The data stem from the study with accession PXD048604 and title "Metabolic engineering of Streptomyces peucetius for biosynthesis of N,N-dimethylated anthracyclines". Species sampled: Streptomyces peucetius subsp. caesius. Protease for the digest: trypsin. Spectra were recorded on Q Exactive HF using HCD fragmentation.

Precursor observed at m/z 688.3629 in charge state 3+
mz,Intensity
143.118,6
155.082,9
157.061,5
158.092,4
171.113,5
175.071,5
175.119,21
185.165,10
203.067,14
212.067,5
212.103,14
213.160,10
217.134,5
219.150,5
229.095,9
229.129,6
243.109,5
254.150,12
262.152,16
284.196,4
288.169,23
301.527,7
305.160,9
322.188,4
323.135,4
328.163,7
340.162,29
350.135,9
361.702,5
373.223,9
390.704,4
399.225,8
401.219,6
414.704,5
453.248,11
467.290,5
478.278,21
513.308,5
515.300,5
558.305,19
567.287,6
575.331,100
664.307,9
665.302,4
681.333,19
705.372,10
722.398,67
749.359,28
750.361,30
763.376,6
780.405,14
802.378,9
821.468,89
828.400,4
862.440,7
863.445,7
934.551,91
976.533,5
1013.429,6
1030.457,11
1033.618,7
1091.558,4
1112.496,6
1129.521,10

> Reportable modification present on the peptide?
No, none to report.

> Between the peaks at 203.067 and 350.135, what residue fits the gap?
The gap is 147.068, which matches phenylalanine (F), residue mass 147.068.

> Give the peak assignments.
175.119: y1 +R, 322.188: y2 +F, 478.278: y4 +GV, 575.331: y5 +P, 288.169: y5++, 722.398: y6 +F, 361.702: y6++, 821.468: y7 +V, 934.551: y8 +L, 1033.618: y9 +V, 203.067: b2 +SD, 350.135: b3 +F, 802.378: b7, 1030.457: b9 +NN, 1129.521: b10 +V, 158.092: y1-NH3, 305.160: y2-NH3, 558.305: y5-NH3, 705.372: y6-NH3, 1013.429: b9-NH3, 1112.496: b10-NH3, 175.071: a2, 155.082: int(PG), 185.165: int(VL-CO), 212.103: int(PN), 213.160: int(VL), 229.095: int(NN), 243.109: int(NQ), 254.150: int(PGV), 328.163: int(NNV), 340.162: int(PNQ), 401.219: int(VFPG), 453.248: int(PNQI), 567.287: int(PNQIN), 681.333: int(PNQINN)

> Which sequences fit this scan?
SDFPNQINNVLVFPGVFR, probability 0.99

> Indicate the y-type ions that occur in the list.
y1, y2, y4, y5, y6, y7, y8 and y9.

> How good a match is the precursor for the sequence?
Taking 688.3618 as the calculated m/z, the error equals +1.6 ppm.

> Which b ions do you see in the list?
b2, b3, b7, b9 and b10.